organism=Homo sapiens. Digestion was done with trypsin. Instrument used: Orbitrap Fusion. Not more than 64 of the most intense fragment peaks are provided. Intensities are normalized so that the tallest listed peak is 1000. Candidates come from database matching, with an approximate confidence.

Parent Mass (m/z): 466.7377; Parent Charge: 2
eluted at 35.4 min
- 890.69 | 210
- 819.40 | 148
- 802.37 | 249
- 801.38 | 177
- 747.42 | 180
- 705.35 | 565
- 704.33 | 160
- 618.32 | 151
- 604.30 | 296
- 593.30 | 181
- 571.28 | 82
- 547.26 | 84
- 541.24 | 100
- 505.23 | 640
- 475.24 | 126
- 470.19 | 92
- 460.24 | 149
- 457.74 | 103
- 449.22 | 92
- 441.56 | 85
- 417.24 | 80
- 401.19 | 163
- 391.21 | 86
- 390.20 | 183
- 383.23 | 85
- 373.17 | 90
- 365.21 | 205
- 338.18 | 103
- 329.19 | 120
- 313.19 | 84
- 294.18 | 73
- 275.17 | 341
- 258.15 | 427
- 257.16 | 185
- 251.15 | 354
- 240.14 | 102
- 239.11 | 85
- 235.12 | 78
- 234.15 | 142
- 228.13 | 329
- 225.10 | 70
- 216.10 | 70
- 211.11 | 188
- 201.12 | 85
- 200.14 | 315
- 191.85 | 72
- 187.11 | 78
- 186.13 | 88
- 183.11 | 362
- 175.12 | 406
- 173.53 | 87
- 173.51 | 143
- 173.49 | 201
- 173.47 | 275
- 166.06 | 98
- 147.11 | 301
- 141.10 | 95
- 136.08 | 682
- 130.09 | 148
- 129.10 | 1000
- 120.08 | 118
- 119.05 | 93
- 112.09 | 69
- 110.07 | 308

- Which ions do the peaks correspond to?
  147.11 -> y1 +K; 275.17 -> y2 +Q; 390.20 -> y3 +D; 505.23 -> y4 +D; 604.30 -> y5 +V; 705.35 -> y6 +T; 819.40 -> y7 +N; 228.13 -> b2 +LN; 329.19 -> b3 +T; 129.10 -> y1-H2O; 130.09 -> y1-NH3; 257.16 -> y2-H2O; 258.15 -> y2-NH3; 373.17 -> y3-NH3; 801.38 -> y7-H2O; 802.37 -> y7-NH3; 401.19 -> y7-H2O(2+); 211.11 -> b2-NH3; 200.14 -> a2; 457.74 -> prec-H2O(2+)

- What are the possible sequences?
  1. LNTVDDQK, probability 99%

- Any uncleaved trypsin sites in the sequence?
  No missed cleavages.